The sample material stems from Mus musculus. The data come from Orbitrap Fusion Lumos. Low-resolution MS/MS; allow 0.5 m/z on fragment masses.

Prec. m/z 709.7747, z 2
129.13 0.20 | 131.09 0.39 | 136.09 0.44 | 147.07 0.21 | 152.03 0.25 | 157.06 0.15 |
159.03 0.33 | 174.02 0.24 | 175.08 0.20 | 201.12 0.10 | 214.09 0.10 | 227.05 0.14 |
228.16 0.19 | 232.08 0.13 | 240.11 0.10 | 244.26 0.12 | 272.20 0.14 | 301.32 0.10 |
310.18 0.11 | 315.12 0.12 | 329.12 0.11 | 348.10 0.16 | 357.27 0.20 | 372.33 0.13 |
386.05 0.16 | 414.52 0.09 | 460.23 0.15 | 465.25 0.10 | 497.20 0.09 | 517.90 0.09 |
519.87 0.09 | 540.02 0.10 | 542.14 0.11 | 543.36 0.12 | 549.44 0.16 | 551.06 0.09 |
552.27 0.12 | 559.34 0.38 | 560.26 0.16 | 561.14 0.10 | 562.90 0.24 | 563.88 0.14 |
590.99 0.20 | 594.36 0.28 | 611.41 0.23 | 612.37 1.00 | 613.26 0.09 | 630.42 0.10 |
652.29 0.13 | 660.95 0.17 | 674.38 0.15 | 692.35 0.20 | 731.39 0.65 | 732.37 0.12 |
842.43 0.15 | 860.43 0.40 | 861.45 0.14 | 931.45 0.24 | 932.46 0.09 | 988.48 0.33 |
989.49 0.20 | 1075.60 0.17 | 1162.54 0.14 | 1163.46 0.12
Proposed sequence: SASSGAEGDVS[Phospho]SER
Certainty: about even
Competing matches: SASSGAEGDVSS[Phospho]ER - about even
These differ only in where the modification sits.
Protein: D-aminoacyl-tRNA deacylase 1 (Dtd1, Q9DD18)
Protein positions: 194-207
Ion assignments, assuming the first:
731.39  y7-H3PO4+
860.43  y8-H3PO4+
131.09  a2+
559.34  y5-H3PO4+
988.48  y10-H3PO4+
159.03  b2+
931.45  y9-H3PO4+
989.49  y10-H3PO4+ M+1
228.16  b3-H2O+
660.95  parent-H3PO4++
1075.60  y11-H3PO4+
560.26  y5-H3PO4+ M+1
460.23  y4-H3PO4+
674.38  y6-H3PO4+
157.06  y1-H2O+
1162.54  y12-H3PO4+
1163.46  y12-H3PO4+ M+1
732.37  y7-H3PO4+ M+1
315.12  b4-H2O+
932.46  y9-H3PO4+ M+1